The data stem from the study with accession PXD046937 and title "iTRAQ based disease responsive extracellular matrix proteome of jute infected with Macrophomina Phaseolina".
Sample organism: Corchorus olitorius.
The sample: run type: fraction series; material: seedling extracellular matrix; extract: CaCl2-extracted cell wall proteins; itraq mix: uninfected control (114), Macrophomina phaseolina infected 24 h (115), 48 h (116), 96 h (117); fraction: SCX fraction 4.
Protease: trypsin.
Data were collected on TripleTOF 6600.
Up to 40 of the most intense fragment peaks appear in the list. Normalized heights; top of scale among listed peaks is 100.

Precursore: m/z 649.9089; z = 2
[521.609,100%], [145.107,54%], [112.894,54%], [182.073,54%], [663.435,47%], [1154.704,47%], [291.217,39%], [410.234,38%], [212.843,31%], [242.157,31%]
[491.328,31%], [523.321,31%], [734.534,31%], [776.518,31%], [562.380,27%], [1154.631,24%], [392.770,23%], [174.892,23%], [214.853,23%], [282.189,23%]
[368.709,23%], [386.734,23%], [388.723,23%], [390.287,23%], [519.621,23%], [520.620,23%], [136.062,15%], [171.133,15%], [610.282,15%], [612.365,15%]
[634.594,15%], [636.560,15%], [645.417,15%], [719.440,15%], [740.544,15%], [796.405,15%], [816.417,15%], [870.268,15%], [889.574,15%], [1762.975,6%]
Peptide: [+144.1021]-HQLITATVK[+144.1021] (confidence 99%)
Mods: an iTRAQ 4-plex tag on the N-terminus and an iTRAQ 4-plex tag on K9
Molecular formula: C53[13C]6H103N15[15N]2O15
Monoisotopic mass: 1297.7962 Da
Error: +5.5 ppm
Share of listed intensity explained: 24%
Backbone bonds with an ion: 6 of 8
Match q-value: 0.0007
Neutral mass: 1297.803 Da
Residues whose order the peaks leave open: H1-Q2, I4-T5
Ion assignments:
ion	m/z
y_1	291.217
y_2	390.287
y_3	491.328
y_4	562.380
y_6	776.518
y_7	889.574
b_2	410.234
b_3	523.321
y_5-H2O	645.417
b_5-H2O	719.440